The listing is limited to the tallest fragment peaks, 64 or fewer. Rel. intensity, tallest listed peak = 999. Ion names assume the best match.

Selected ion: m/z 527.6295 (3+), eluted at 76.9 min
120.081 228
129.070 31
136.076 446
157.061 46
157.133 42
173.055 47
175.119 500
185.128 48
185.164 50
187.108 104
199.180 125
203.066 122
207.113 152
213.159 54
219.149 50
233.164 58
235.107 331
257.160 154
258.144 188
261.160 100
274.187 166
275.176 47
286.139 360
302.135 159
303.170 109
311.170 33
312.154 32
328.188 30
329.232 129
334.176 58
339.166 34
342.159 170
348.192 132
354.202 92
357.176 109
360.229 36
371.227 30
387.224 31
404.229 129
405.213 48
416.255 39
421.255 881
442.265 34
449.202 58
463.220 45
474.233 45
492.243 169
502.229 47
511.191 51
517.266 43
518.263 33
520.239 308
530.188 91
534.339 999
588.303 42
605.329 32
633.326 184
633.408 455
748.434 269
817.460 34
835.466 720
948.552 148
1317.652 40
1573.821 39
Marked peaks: 175.119 y1; 274.187 y2; 421.255 y3; 534.339 y4; 633.408 y5; 748.434 y6; 835.466 y7; 948.552 y8; 173.055 b2; 286.139 b3; 449.202 b4; 520.239 b5; 633.326 b6; 257.160 y2-NH3; 404.229 y3-NH3; 817.460 y7-H2O; 502.229 b5-H2O; 258.144 a3; 492.243 a5; 605.329 a6; 157.133 internal AL-CO; 185.128 internal AL; 185.164 internal VL-CO; 203.066 internal SD; 207.113 internal YA-CO; 213.159 internal VL; 233.164 internal LF-CO; 235.107 internal YA; 261.160 internal LF; 302.135 internal SDV; 328.188 internal DVL; 334.176 internal GLY; 348.192 internal LYA; 360.229 internal VLF; 405.213 internal GLYA; 120.081 F immonium; 136.076 Y immonium
Best candidate: DGLYALISDVLFVR (confidence 99%)
PTMs: none | Calculated mass: 1579.8610 Da | Share of listed intensity explained: 83% | Bond coverage: 12 of 13 | Precursor neutral mass: 1579.867 Da | Order not shown by the fragments: D1-G2

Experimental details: Peptides were produced with trypsin as the protease. Run on Q Exactive, fragmented with HCD.